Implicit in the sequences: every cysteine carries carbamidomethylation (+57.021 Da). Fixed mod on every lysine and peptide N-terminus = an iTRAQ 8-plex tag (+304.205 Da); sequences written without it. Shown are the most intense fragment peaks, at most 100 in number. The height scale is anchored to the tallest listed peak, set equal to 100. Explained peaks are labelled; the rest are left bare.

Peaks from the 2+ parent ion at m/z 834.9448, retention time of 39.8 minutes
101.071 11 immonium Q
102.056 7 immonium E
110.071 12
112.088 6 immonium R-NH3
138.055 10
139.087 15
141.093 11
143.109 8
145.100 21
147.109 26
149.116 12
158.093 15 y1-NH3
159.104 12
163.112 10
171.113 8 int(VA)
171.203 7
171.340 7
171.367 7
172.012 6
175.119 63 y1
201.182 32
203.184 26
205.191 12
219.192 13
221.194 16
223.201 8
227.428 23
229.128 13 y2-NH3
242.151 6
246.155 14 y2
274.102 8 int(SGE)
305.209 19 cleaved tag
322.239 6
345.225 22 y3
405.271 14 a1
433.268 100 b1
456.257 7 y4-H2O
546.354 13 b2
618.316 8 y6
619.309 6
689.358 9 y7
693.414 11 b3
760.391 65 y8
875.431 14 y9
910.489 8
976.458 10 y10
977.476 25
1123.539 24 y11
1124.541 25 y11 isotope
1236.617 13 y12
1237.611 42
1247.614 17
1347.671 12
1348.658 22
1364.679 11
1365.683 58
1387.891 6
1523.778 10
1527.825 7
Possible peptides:
  QLFTDAASGEVAR (99%)
PTMs: only the fixed ones
Monoisotopic mass: 1667.8786 Da
Precursor mass error: -2.1 ppm
Bonds covered: 10 of 12
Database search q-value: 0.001
Precursor neutral mass: 1667.875 Da

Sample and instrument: The sample was sourced from Capra hircus. The protease used was trypsin. Instrument for these spectra: Q Exactive HF.